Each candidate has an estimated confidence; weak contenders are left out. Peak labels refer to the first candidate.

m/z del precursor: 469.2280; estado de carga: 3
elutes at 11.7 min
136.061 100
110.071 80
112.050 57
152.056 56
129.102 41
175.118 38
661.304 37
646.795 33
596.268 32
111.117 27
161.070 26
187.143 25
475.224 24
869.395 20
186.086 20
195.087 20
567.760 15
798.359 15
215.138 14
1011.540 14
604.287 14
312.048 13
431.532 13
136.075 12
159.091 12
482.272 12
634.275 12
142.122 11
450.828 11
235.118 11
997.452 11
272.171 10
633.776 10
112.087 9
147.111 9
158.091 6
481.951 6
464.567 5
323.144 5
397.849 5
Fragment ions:
mz,ion
175.118,y1
475.224,y4
661.304,y5
798.359,y6
869.395,y7
997.452,y8
567.760,y9²⁺
596.268,y10²⁺
397.849,y10³⁺
646.795,y11²⁺
431.532,y11³⁺
215.138,b2
158.091,y1-NH3
187.143,a2
186.086,int. GQ
195.087,int. GH
323.144,int. GHQ
110.071,imm(H)
112.087,imm(R-NH3)
159.091,imm(W)
Peptide matches:
  ITGHQAHWGQDR (0.99)
Modifications: none | Chemical formula: C60H88N22O18 | Share of listed intensity explained: 49% | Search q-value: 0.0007 | From protein: 2-hydroxychromene-2-carboxylate isomerase (CCNA_01229, A0A0H3C6V0) | Position in protein: 417-428 | Species: Caulobacter vibrioides | Measured neutral mass: 1404.662 Da | Order taken from the database: G9-D11

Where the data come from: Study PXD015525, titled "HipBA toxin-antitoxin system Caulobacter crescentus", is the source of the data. The sample was obtained from Caulobacter vibrioides NA1000. Protease used: trypsin. MS/MS on Q Exactive, fragmentation by HCD.